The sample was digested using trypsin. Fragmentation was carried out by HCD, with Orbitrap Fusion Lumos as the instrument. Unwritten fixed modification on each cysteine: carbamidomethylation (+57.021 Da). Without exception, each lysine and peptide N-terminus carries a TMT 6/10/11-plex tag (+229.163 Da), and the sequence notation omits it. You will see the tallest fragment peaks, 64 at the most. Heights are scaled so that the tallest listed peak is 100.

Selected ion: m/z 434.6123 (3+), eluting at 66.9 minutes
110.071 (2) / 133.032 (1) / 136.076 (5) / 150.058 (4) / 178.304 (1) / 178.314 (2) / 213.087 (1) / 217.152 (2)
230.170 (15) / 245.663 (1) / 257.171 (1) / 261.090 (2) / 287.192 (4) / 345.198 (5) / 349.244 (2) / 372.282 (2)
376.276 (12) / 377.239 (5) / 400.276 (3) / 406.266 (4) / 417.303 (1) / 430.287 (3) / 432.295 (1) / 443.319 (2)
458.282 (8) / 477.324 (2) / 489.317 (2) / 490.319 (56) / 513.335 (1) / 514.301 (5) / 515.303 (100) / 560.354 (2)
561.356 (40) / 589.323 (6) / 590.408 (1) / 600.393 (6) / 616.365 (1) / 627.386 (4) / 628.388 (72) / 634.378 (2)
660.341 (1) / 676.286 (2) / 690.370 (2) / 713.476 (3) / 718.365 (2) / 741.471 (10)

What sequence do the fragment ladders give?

For the precursor at m/z 434.6123 in charge state 3+, the neutral mass is 1300.815 Da.

For the y series, read from the C-terminus and start from water plus a proton (19.018):
y1 376.276: +357.258 = K(+229.16)
y(n) 490.319: +114.043 = tentatively N, or G + G
y(n) 561.356: +71.037 = A
The gap from the last y ion to the whole peptide (MH+) is 740.47, which corresponds to a stretch that the mass alone does not identify

Start at 1.007 (a proton) and follow the b series from the N-terminus:
b1 287.192: +286.185 = G with the terminal +229.16
b2 400.276: +113.084 = L/I
b3 515.303: +115.027 = D
b4 628.388: +113.085 = L/I
b5 741.471: +113.083 = L/I

From these steps alone: GLDLLA{114.043}K. Any L could be I.

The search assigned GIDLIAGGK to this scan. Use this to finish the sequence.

GG accounts for the 114.043 gap (calc. 114.043).
Its calculated mass is 1300.812 Da, and the precursor gives 1300.815.

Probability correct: 0.99
What each peak is:
217.152	y2 2+
230.170	tag ion
245.663	y3 2+
287.192	b1
372.282	a2
376.276	y1
400.276	b2
490.319	y3
515.303	b3
561.356	y4
600.393	a4
628.388	b4
713.476	a5
741.471	b5